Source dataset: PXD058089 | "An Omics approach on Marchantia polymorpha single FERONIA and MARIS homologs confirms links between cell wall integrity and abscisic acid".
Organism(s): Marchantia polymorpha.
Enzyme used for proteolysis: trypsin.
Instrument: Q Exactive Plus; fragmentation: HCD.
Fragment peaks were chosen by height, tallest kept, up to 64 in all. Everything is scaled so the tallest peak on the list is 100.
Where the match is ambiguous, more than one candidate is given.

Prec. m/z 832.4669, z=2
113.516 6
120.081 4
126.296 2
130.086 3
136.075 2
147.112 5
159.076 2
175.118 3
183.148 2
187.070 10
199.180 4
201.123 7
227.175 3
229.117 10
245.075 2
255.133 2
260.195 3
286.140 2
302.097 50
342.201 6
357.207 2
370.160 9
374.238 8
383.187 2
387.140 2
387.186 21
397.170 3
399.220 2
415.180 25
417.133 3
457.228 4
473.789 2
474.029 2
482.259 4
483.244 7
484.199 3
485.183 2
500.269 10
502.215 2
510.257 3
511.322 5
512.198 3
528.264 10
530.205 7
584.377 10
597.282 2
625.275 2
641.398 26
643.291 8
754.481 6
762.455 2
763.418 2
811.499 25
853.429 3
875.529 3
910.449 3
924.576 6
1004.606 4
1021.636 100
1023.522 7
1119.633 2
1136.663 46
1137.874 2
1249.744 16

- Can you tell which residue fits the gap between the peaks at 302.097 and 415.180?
  Delta = 113.083; match: leucine or isoleucine (L/I) (residue mass 113.084).

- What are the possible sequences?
    GEDLLDPLGLGPINLK	firm, 99%

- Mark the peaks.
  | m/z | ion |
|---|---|
| 147.112 | y1 |
| 260.195 | y2 |
| 374.238 | y3 |
| 584.377 | y5 |
| 641.398 | y6 |
| 754.481 | y7 |
| 811.499 | y8 |
| 924.576 | y9 |
| 1021.636 | y10 |
| 511.322 | y10++ |
| 1136.663 | y11 |
| 1249.744 | y12 |
| 187.070 | b2 |
| 302.097 | b3 |
| 415.180 | b4 |
| 528.264 | b5 |
| 643.291 | b6 |
| 853.429 | b8 |
| 910.449 | b9 |
| 1023.522 | b10 |
| 130.086 | y1-NH3 |
| 357.207 | y3-NH3 |
| 1004.606 | y10-NH3 |
| 1119.633 | y11-NH3 |
| 397.170 | b4-H2O |
| 510.257 | b5-H2O |
| 625.275 | b6-H2O |
| 159.076 | a2 |
| 387.186 | a4 |
| 500.269 | a5 |
| 199.180 | int(LL-CO) |
| 201.123 | int(DL-CO) |
| 227.175 | int(LL) |
| 229.117 | int(DL) |
| 245.075 | int(ED) |
| 342.201 | int(DLL) |
| 457.228 | int(DLLD) |